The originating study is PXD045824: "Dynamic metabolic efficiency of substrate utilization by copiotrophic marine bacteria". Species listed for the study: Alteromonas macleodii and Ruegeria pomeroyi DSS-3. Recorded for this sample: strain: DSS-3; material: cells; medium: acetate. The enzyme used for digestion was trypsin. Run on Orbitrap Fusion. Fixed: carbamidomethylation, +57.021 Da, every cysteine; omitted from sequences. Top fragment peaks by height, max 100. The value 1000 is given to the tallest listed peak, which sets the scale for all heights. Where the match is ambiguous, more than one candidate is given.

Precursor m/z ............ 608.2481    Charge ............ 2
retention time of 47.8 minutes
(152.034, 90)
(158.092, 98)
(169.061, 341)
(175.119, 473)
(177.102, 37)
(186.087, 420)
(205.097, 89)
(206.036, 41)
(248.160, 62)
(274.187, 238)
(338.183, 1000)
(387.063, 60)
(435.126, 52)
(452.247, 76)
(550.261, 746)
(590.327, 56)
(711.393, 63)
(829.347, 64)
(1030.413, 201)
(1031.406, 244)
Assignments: {"158.092": "a2", "169.061": "b2-NH3", "175.119": "y1", "186.087": "b2", "338.183": "y2", "550.261": "y4", "1030.413": "y8"}
ID: GQSDYDPDYR
ID confidence: strong, 90%
PTMs: none; Formula: C51H70N14O21; Matched intensity: 74%; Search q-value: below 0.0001; Measured neutral mass: 1214.482 Da; Stretches of unproven order: G1-Q2, S3-D6, P7-D8